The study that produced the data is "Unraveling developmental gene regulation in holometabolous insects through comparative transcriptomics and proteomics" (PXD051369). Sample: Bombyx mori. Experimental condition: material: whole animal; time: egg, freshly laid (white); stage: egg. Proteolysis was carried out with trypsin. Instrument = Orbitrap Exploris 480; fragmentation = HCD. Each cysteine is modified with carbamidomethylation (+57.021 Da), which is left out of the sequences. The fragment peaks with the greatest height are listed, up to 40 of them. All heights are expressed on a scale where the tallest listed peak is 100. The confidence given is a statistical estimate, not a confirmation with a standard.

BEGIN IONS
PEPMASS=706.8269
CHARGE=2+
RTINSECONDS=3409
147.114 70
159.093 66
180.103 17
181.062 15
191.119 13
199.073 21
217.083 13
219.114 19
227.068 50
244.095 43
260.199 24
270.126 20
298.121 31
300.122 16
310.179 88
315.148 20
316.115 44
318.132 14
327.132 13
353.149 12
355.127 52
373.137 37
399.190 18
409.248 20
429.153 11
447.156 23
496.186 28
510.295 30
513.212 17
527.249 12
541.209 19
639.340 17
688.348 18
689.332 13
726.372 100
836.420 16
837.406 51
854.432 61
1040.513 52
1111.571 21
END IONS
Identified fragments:
147.114 → y1
159.093 → imm W
217.083 → a2
227.068 → b2-H2O
244.095 → DQ internal
300.122 → SET-H2O internal
310.179 → y2
315.148 → QW internal
318.132 → SET internal
355.127 → b3-H2O
373.137 → b3
409.248 → y3
510.295 → y4
541.209 → b4-H2O
639.340 → y5
726.372 → y6
836.420 → y7-H2O
837.406 → y7-NH3
854.432 → y7
1040.513 → y8
Sequence: EDQWQSETVYK
Reliability: almost certain, 99%
Modifications: none | Elemental formula: C62H89N15O23 | Explained intensity: 68% | Bonds covered: 8 of 10 | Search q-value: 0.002 | Termini: one end was not made by the enzyme | Order taken from the database: E1-Q3